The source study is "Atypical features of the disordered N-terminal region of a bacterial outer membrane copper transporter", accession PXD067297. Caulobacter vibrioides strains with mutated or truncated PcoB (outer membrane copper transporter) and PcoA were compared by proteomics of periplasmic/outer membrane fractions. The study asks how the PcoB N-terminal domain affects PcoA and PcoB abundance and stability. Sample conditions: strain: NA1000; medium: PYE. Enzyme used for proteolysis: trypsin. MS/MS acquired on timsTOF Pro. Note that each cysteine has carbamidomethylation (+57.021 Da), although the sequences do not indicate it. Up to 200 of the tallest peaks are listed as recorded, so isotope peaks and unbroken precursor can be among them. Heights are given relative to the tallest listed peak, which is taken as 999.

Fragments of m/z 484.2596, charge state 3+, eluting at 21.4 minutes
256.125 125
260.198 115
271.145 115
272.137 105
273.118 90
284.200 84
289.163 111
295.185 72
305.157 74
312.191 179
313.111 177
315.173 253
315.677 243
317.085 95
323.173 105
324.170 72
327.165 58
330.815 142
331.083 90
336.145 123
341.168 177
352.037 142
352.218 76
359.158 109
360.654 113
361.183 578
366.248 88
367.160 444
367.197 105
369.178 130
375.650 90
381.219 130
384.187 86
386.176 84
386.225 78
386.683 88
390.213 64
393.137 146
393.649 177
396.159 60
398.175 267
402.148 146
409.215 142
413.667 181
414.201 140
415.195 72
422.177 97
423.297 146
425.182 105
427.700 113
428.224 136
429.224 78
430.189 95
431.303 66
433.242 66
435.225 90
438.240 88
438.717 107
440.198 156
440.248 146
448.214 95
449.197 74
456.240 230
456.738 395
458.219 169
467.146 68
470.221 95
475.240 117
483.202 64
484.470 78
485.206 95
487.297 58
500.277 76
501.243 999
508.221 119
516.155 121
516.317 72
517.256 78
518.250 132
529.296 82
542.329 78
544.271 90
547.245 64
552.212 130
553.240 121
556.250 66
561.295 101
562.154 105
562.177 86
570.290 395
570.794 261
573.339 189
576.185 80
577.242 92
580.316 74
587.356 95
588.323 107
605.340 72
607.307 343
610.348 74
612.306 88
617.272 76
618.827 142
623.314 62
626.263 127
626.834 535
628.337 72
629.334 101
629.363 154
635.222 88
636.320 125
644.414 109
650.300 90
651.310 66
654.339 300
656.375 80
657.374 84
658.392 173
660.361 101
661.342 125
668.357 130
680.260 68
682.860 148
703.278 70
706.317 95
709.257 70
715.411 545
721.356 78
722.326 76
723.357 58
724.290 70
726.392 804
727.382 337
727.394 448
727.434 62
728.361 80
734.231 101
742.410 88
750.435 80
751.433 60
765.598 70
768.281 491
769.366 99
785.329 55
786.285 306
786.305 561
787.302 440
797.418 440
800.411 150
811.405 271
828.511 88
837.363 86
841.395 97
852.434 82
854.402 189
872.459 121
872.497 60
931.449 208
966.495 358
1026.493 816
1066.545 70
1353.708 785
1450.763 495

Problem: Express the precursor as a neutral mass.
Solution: 1449.757 Da, which is the difference m/z − 1.00728 multiplied by 3.

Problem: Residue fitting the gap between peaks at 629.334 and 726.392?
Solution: The residue mass of proline (P) is 97.053, which matches the gap of 97.058.

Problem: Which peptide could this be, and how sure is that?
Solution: PTLIDNAPKPDNR
Conf.: 99%

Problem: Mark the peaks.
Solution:
272.137	y_2-17
284.200	a_3
289.163	y_2
312.191	b_3
315.173	y_5^2
386.176	y_3-18
390.213	y_7-18^2
456.240	y_8^2
501.243	y_4
561.295	y_10-18^2
570.290	y_10^2
570.794	y_10^2 M+1
612.306	y_5-17
626.834	y_11^2
629.334	y_5
654.339	b_6
668.357	y_12-18^2
726.392	y_6
727.394	y_6 M+1
797.418	y_7
1026.493	y_9
1353.708	y_12
1450.763	p

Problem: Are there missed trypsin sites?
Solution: None present.

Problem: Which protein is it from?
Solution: Polyferredoxin protein fixG (fixG, A0A0H3C861), residues 2 to 14.